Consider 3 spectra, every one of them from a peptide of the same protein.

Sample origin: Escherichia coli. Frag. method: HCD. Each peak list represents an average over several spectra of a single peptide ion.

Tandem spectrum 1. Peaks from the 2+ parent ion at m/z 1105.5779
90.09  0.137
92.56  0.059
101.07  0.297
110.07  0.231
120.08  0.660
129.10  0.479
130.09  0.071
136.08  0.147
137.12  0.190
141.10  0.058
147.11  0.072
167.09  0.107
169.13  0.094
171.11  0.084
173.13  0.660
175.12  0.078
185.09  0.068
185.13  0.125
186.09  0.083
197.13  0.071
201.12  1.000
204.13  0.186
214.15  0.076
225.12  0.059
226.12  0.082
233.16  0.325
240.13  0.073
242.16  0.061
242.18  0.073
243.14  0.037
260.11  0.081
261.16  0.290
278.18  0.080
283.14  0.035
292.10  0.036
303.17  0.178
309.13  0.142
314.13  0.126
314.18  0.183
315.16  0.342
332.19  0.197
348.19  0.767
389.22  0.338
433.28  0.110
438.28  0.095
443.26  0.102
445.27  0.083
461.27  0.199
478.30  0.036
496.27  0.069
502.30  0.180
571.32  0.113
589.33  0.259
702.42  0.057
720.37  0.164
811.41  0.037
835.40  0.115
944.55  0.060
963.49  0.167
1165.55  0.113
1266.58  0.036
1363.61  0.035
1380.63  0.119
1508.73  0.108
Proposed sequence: TVFLQIKNTSDKDMSGLQGK (prob. 99%)
Peak labels: 101.07 = Imm-Q | 120.08 = Imm-F | 129.10 = y1-H2O | 130.09 = y1-NH3 | 147.11 = y1 | 171.11 = int. GL | 173.13 = a2 | 186.09 = int. QG | 201.12 = b2 | 204.13 = y2 | 233.16 = int. FL-CO | 242.18 = int. IK | 243.14 = int. KN | 261.16 = int. FL | 314.18 = y3-H2O | 315.16 = y3-NH3 | 332.19 = y3 | 348.19 = b3 | 389.22 = int. FLQ | 433.28 = a4 | 443.26 = b4-H2O | 445.27 = y4 | 461.27 = b4 | 502.30 = y5 | 571.32 = b5-H2O | 589.33 = b5 | 702.42 = b6 | 720.37 = y7 | 811.41 = b14²⁺ | 835.40 = y8 | 944.55 = b8 | 963.49 = y9 | 1165.55 = y11 | 1363.61 = y13-NH3 | 1380.63 = y13 | 1508.73 = y14

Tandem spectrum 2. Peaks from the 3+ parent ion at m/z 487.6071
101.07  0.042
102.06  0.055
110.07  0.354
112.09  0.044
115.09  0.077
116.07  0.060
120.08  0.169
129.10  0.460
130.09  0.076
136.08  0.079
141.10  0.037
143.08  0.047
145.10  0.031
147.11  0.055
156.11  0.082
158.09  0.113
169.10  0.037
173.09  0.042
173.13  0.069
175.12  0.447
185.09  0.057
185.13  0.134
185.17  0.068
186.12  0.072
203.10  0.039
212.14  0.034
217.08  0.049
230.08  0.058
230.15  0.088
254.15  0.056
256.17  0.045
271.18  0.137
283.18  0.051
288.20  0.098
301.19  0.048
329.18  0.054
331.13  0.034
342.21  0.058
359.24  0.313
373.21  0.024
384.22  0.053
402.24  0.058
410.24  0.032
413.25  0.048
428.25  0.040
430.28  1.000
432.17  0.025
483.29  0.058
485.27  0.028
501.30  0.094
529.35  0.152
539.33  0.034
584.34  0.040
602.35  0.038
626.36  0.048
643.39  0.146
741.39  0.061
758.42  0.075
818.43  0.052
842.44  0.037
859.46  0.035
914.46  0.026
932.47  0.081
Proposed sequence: TKATVTTDNVAALR (prob. 99%)
Peak labels: 112.09 = Imm-R-NH3 | 115.09 = int. AA-CO | 143.08 = int. AA | 145.10 = int. AT-CO | 158.09 = y1-NH3 | 173.09 = int. AT | 175.12 = y1 | 185.09 = int. TT-H2O | 185.13 = int. AL | 203.10 = int. TT | 212.14 = b2-H2O | 217.08 = int. TD | 230.08 = int. DN | 230.15 = b2 | 256.17 = int. AAL | 271.18 = y2-NH3 | 283.18 = b3-H2O | 288.20 = y2 | 301.19 = b3 | 331.13 = int. TDN | 342.21 = y3-NH3 | 359.24 = y3 | 373.21 = int. ATVT | 384.22 = b4-H2O | 402.24 = b4 | 413.25 = y4-NH3 | 430.28 = y4 | 432.17 = int. TTDN | 483.29 = b5-H2O | 501.30 = b5 | 529.35 = y5 | 584.34 = b6-H2O | 602.35 = b6 | 626.36 = y6-NH3 | 643.39 = y6 | 741.39 = y7-NH3 | 758.42 = y7 | 818.43 = b8 | 842.44 = y8-NH3 | 859.46 = y8 | 914.46 = b9-H2O | 932.47 = b9

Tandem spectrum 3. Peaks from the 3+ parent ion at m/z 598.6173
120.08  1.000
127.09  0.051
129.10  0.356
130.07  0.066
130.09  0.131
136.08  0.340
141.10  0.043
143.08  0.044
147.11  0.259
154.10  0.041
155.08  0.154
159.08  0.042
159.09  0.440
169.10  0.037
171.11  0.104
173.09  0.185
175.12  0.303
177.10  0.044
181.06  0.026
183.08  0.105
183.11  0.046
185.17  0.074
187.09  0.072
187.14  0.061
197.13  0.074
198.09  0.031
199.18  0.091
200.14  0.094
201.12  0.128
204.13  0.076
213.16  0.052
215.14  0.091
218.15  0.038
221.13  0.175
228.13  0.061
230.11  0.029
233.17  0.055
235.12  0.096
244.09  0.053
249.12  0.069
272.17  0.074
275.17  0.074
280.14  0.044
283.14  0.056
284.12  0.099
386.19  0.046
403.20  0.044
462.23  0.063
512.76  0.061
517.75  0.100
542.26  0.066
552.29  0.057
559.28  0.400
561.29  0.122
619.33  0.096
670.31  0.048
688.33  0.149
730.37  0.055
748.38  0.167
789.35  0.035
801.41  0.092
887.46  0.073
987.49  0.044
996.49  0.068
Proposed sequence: TQM[Oxidation]SETIWLEPASER (prob. 99%)
Peak labels: 159.09 = Imm-W | 175.12 = y1 | 230.11 = b2 | 280.14 = y5²⁺ | 462.23 = y4 | 542.26 = y5-NH3 | 559.28 = y5 | 670.31 = y6-H2O | 688.33 = y6 | 789.35 = b7-H2O | 801.41 = y7 | 987.49 = y8

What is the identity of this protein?
TraT complement resistance protein (traT, P13979).

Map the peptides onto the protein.
TQMSETIWLEPASER (38-52), TVFLQIKNTSDKDMSGLQGK (53-72), TKATVTTDNVAALR (177-190).

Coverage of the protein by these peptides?
The protein has 244 residues and they cover 49 of them (20%).